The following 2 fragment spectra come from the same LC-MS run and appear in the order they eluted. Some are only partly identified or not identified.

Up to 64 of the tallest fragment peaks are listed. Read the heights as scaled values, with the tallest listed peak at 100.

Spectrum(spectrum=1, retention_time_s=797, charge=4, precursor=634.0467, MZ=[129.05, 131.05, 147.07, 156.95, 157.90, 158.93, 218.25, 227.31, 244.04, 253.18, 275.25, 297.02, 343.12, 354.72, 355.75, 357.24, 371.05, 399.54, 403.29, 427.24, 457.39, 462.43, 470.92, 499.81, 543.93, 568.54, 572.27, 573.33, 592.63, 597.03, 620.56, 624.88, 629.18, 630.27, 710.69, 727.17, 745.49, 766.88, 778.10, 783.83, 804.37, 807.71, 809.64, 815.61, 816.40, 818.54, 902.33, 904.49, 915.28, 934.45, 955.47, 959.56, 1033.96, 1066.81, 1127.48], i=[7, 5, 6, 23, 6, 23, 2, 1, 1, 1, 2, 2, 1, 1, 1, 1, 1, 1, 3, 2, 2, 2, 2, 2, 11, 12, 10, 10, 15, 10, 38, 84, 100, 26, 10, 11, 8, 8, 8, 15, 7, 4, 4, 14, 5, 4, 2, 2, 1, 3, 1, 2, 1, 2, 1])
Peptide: SALEGQDSNPSSSNSSQDSLHKGAK at M+2, 90%
Peak labels: 629.18 precursor-H2O^4 | 158.93 b2 | 815.61 y16^2 or y24^3 | 543.93 b11^2 or y16^3 | 766.88 y15^2 | 147.07 y1 | 131.05 a2 | 403.29 y4 | 218.25 y2

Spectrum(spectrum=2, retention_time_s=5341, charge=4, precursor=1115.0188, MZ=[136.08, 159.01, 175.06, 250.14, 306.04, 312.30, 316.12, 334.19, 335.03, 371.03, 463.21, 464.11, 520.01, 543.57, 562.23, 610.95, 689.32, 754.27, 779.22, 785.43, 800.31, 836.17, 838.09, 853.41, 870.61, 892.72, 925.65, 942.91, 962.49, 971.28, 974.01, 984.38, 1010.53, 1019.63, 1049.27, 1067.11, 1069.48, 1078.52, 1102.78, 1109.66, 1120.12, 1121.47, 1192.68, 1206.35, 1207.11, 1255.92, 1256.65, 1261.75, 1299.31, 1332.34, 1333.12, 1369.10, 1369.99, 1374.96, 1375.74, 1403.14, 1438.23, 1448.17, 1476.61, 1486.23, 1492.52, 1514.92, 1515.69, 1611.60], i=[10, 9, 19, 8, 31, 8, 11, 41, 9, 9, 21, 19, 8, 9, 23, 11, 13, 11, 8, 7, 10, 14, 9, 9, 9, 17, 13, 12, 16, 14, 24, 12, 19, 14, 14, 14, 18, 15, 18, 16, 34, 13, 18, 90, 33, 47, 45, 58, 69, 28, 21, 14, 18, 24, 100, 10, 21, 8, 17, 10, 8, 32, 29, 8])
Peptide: FWEVISDEHGIDPSGNYVGDSDLQLERISVYYNEASSHK at M+1, 60%; alternatively FWEVISDEHGIDPSGNYVGDSDLQLERISVYYN[Deamidated]EASSHK, 10%; alternatively FWEVISDEHGIDPSGN[Deamidated]YVGDSDLQLERISVYYNEASSHK, 5%; alternatively FWEVISDEHGIDPSGNYVGDSDLQ[Deamidated]LERISVYYNEASSHK, 5%; alternatively something unlisted, 20%
Peak labels (top candidate): 1206.35 y21^2 | 1299.31 y35^3 | 1255.92 y22^2 | 334.19 b2 | 1120.12 y19^2 | 1514.92 y27^2 | 306.04 a2 | 1332.34 y36^3 | 974.01 b17^2 | 562.23 b4 | 463.21 b3 | 892.72 b16^2 | 962.49 y16^2 | 1109.66 b20^2 | 316.12 b2-H2O | 136.08 immonium Y | 371.03 y3 | 159.01 immonium W | 785.43 y20^3

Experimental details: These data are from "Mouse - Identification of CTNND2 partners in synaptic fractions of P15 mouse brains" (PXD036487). The sample was sourced from Mus musculus. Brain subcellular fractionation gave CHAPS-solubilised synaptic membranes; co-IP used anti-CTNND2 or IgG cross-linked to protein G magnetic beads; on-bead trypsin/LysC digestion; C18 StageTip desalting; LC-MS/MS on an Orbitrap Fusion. Cleaved with trypsin. Mass spectrometer: Orbitrap Fusion. Fragmentation method: HCD. Fragment tolerance: 0.5 m/z.